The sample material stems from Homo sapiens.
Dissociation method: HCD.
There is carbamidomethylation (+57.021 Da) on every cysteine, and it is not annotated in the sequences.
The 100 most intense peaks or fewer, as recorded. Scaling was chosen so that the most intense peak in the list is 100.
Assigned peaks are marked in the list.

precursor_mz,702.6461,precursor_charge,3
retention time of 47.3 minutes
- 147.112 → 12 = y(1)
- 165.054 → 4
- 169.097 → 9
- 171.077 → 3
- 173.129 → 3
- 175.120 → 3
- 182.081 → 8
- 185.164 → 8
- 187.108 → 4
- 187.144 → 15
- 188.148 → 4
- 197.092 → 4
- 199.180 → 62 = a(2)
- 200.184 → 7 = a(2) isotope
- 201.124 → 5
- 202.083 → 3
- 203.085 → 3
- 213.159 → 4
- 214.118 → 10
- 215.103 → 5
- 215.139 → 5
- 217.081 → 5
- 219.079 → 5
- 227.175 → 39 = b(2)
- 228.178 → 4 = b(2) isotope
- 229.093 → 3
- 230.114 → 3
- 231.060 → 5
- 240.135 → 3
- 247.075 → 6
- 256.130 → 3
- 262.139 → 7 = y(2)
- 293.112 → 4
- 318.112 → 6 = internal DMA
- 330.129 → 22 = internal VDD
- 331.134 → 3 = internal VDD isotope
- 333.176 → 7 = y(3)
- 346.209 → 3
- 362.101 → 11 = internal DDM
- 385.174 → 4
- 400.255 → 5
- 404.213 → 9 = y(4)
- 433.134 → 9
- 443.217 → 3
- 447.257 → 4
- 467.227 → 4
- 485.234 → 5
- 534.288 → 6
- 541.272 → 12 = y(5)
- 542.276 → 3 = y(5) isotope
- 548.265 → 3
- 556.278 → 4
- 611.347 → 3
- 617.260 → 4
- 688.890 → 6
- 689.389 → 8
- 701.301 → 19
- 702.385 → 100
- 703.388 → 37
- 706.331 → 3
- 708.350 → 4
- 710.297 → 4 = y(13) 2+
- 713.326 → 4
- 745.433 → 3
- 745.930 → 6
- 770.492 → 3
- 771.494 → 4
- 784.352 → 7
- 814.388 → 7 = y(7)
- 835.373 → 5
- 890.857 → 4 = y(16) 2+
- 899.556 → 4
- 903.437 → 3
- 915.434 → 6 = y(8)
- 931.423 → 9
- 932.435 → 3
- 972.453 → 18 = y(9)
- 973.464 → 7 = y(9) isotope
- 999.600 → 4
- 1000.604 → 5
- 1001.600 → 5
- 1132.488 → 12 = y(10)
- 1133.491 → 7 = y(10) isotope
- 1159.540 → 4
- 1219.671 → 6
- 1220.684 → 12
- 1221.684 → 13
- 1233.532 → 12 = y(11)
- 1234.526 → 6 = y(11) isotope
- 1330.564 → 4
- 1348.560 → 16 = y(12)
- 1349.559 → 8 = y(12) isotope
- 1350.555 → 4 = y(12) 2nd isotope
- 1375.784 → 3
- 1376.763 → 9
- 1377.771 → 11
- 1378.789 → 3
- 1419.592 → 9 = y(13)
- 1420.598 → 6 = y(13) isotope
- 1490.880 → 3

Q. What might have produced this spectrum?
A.
1) ILVDDMADTCGTICHAADK (almost certain, 99%)